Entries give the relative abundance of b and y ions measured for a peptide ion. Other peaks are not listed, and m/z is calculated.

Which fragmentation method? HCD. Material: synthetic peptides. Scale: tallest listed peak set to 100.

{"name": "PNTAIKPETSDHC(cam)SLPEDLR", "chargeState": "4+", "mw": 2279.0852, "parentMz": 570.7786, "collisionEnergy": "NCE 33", "peak_list": [[175.119, 10, "y1"], [212.103, 27, "b2"], [288.203, 100, "y2"], [313.151, 11, "b3"], [315.166, 19, "y5²⁺"], [384.188, 18, "b4"], [403.230, 7, "y3"], [431.214, 4, "b12³⁺"], [484.558, 5, "b13³⁺"], [497.272, 7, "b5"], [513.568, 6, "b14³⁺"], [532.273, 9, "y4"], [552.583, 1, "y14³⁺"], [563.769, 3, "y9²⁺"], [577.788, 3, "b11²⁺"], [595.281, 3, "y15³⁺"], [621.283, 2, "y10²⁺"], [625.367, 2, "b6"], [629.325, 100, "y5"], [646.318, 7, "b12²⁺"], [664.799, 4, "y11²⁺"], [690.337, 6, "y18³⁺"], [715.322, 8, "y12²⁺"], [728.351, 5, "y19³⁺"], [742.409, 15, "y6"], [769.849, 4, "b14²⁺"], [779.844, 3, "y13²⁺"], [826.391, 1, "b15²⁺"], [828.370, 29, "y14²⁺"], [829.441, 26, "y7"], [892.418, 7, "y15²⁺"], [989.472, 11, "y8"], [1126.531, 4, "y9"], [1154.569, 2, "b11"]]}

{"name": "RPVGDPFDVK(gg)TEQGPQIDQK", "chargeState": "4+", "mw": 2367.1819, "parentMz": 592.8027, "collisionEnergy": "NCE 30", "peak_list": [[147.113, 7, "y1"], [254.161, 4, "b2"], [263.143, 3, "b5²⁺"], [275.171, 19, "y2"], [311.669, 16, "b6²⁺"], [353.230, 7, "b3"], [364.701, 15, "y6²⁺"], [385.203, 2, "b7²⁺"], [390.198, 18, "y3"], [393.211, 5, "y7²⁺"], [410.251, 4, "b4"], [442.717, 13, "b8²⁺"], [457.241, 11, "y8²⁺"], [503.282, 14, "y4"], [525.278, 100, "b5"], [572.286, 2, "y10²⁺"], [613.320, 4, "b10²⁺"], [615.311, 4, "y15³⁺"], [622.331, 53, "b6"], [631.341, 6, "y5"], [663.844, 3, "b11²⁺"], [693.355, 22, "y11²⁺"], [728.394, 24, "y6"], [742.889, 7, "y12²⁺"], [769.399, 11, "b7"], [785.415, 33, "y7"], [792.394, 4, "b13²⁺"], [800.402, 11, "y13²⁺"], [820.905, 3, "b14²⁺"], [873.936, 3, "y14²⁺"], [884.426, 35, "b8"], [913.474, 4, "y8"], [983.495, 11, "b9"], [1042.516, 7, "y9"], [1143.564, 9, "y10"]]}

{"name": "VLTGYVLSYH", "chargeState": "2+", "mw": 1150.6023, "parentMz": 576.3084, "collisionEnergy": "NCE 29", "peak_list": [[156.077, 26, "y1"], [213.160, 59, "b2"], [314.207, 12, "b3"], [319.140, 16, "y2"], [371.229, 10, "b4"], [391.198, 4, "y6²⁺"], [406.172, 35, "y3"], [470.232, 6, "y8²⁺"], [519.256, 32, "y4"], [526.774, 9, "y9²⁺"], [534.292, 10, "b5"], [618.325, 32, "y5"], [781.388, 16, "y6"], [838.409, 31, "y7"], [939.457, 100, "y8"], [1052.541, 11, "y9"]]}

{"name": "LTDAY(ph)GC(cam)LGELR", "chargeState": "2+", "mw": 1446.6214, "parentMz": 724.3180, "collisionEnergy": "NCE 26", "peak_list": [[175.119, 20, "y1"], [215.139, 35, "b2"], [288.203, 27, "y2"], [330.166, 28, "b3"], [401.203, 16, "b4"], [417.246, 9, "y3"], [474.267, 70, "y4"], [524.220, 7, "y8²⁺"], [559.739, 22, "y9²⁺"], [587.351, 24, "y5"], [617.252, 59, "y10²⁺"], [644.233, 17, "b5"], [667.776, 53, "y11²⁺"], [701.254, 3, "b6"], [747.382, 19, "y6"], [804.403, 100, "y7"], [861.285, 11, "b7"], [974.369, 6, "b8"], [1047.433, 84, "y8"], [1118.470, 56, "y9"], [1160.433, 6, "b10"], [1233.497, 87, "y10"], [1273.517, 2, "b11"], [1334.545, 10, "y11"]]}

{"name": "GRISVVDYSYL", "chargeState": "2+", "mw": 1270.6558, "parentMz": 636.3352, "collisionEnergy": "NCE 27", "peak_list": [[132.102, 15, "y1"], [214.130, 1, "b2"], [295.165, 57, "y2"], [364.208, 3, "b7²⁺"], [382.197, 6, "y3"], [414.246, 2, "b4"], [445.740, 7, "b8²⁺"], [489.256, 11, "b9²⁺"], [513.314, 10, "b5"], [545.261, 2, "y4"], [570.788, 2, "b10²⁺"], [612.383, 29, "b6"], [727.410, 45, "b7"], [890.473, 34, "b8"], [977.505, 100, "b9"], [1140.568, 31, "b10"]]}

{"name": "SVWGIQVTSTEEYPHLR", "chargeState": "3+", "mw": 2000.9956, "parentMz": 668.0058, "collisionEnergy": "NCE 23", "peak_list": [[187.108, 24, "b2"], [373.187, 8, "b3"], [430.208, 8, "b4"], [522.315, 16, "y4"], [566.275, 8, "y9²⁺"], [616.799, 12, "y10²⁺"], [666.333, 20, "y11²⁺"], [685.378, 8, "y5"], [730.362, 36, "y12²⁺"], [786.904, 16, "y13²⁺"], [815.415, 48, "y14²⁺"], [908.455, 100, "y15²⁺"], [1131.543, 4, "y9"]]}

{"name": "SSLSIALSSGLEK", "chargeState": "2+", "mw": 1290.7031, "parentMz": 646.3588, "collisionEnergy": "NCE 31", "peak_list": [[147.113, 11, "y1"], [175.071, 10, "b2"], [276.155, 6, "y2"], [288.155, 8, "b3"], [375.187, 15, "b4"], [389.239, 3, "y3"], [446.261, 9, "y4"], [488.271, 3, "b5"], [533.293, 11, "y5"], [559.309, 5, "b6"], [620.325, 43, "y6"], [733.409, 43, "y7"], [804.446, 100, "y8"], [846.457, 4, "b9"], [917.530, 34, "y9"], [1004.562, 50, "y10"], [1117.646, 6, "y11"]]}

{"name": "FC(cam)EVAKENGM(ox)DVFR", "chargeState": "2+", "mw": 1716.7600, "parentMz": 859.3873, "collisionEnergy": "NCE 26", "peak_list": [[308.106, 50, "b2"], [421.256, 25, "y3"], [437.149, 100, "b3"], [536.217, 50, "b4"], [705.838, 25, "y12²⁺"], [785.853, 25, "y13²⁺"], [854.383, 50, "y7"], [983.425, 75, "y8"], [1111.520, 50, "y9"], [1182.557, 75, "y10"]]}

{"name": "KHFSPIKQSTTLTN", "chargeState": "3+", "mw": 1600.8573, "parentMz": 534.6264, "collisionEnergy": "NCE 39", "peak_list": [[133.061, 100, "y1"], [234.108, 38, "y2"], [266.161, 17, "b2"], [299.161, 2, "b5²⁺"], [413.230, 12, "b3"], [483.780, 1, "b8²⁺"], [500.262, 11, "b4"], [577.819, 1, "b10²⁺"], [597.314, 3, "b5"], [628.343, 2, "b11²⁺"], [710.398, 8, "b6"], [838.493, 3, "b7"]]}

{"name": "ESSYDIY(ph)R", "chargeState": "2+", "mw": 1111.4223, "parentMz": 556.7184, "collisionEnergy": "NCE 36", "peak_list": [[175.119, 28, "y1"], [217.082, 5, "b2"], [304.114, 1, "b3"], [418.149, 37, "y2"], [531.233, 60, "y3"], [646.260, 100, "y4"], [809.323, 29, "y5"], [896.355, 22, "y6"], [983.387, 5, "y7"]]}

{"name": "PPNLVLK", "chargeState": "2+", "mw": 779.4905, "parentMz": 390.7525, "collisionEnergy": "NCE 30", "peak_list": [[147.113, 48, "y1"], [195.113, 2, "b2"], [260.197, 20, "y2"], [309.156, 9, "b3"], [342.226, 35, "y6²⁺"], [359.265, 9, "y3"], [422.240, 54, "b4"], [472.349, 8, "y4"], [521.308, 64, "b5"], [586.392, 14, "y5"], [634.392, 19, "b6"], [683.445, 100, "y6"]]}

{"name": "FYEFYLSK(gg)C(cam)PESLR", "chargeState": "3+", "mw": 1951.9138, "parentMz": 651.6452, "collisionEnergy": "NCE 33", "peak_list": [[175.119, 15, "y1"], [288.203, 4, "y2"], [301.169, 10, "y5²⁺"], [311.139, 45, "b2"], [375.235, 17, "y3"], [381.184, 4, "y6²⁺"], [440.182, 36, "b3"], [502.253, 8, "y7²⁺"], [504.278, 8, "y4"], [545.769, 16, "y8²⁺"], [587.250, 5, "b4"], [601.330, 100, "y5"], [683.843, 10, "y10²⁺"], [757.377, 7, "y11²⁺"], [761.361, 78, "y6"], [821.898, 3, "y12²⁺"], [1003.499, 23, "y7"], [1090.531, 58, "y8"], [1203.615, 24, "y9"], [1366.678, 5, "y10"]]}

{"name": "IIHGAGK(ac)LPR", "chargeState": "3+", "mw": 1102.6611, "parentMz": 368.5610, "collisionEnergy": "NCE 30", "peak_list": [[136.589, 8, "y2²⁺"], [175.119, 37, "y1"], [193.132, 2, "y3²⁺"], [272.172, 100, "y2"], [278.184, 2, "y4²⁺"], [360.214, 2, "b7²⁺"], [364.234, 17, "b3"], [385.256, 38, "y3"], [421.256, 7, "b4"], [439.254, 26, "y8²⁺"], [492.293, 11, "b5"], [495.796, 3, "y9²⁺"], [549.314, 8, "b6"], [555.361, 3, "y4"], [612.383, 6, "y5"], [683.420, 5, "y6"], [719.420, 17, "b7"], [740.441, 27, "y7"]]}

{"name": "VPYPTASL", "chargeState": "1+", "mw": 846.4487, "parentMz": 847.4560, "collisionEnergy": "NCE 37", "peak_list": [[132.102, 7, "y1"], [197.128, 92, "b2"], [219.134, 48, "y2"], [290.171, 15, "y3"], [360.192, 22, "b3"], [391.219, 12, "y4"], [457.245, 11, "b4"], [488.271, 100, "y5"], [558.292, 2, "b5"], [629.329, 2, "b6"], [651.335, 11, "y6"], [748.388, 5, "y7"]]}